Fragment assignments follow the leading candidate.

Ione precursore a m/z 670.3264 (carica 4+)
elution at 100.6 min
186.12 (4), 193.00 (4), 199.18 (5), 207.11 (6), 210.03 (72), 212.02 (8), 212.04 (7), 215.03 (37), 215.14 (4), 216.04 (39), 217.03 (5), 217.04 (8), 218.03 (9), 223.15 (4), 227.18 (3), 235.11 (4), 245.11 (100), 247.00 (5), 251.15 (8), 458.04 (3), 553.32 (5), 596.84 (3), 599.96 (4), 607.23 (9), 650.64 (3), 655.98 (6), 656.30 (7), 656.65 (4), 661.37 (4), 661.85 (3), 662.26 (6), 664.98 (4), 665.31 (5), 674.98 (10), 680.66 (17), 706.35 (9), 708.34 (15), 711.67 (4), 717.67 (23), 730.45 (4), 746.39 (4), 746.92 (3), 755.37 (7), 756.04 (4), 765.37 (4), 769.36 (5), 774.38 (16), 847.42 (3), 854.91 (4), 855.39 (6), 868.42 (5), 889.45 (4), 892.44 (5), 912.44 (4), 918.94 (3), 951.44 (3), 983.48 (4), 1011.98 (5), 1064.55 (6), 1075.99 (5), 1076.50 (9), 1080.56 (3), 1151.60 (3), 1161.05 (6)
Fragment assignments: 245.11 y2 +PE | 251.15 b2 +HL | 765.37 b6 | 665.31 b11++ | 854.91 b14++ +LEH | 918.94 b15++ +Q | 655.98 b16+++ +E | 1011.98 b17++ +G | 674.98 b17+++ | 1075.99 b18++ +Q | 717.67 b18+++ | 755.37 b19+++ +L | 1161.05 b20++ +G | 774.38 b20+++ | 656.30 b11-H2O++ | 223.15 a2
Top candidate: HLEQQEGQLEHLEHQEGQLGLPE (confidence 0.98)
Modifications: none | Molecular formula: C114H176N34O41 | Calculated monoisotopic mass: 2677.2732 Da | Cleavages seen: 11 of 22 | From protein: Involucrin (IVL, P07476) | Precursor neutral mass: 2677.276 Da | Specificity: one end was not made by the enzyme | Order taken from the database: H1-L2, E3-E6, G7-H11, L12-H14, P22-E23

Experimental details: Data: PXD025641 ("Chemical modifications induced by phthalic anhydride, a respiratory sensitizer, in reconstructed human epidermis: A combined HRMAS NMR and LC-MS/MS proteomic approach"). The sample was prepared from Homo sapiens. The sample: material: reconstructed human epidermis. Digested with trypsin. The peptides were measured on Q Exactive HF.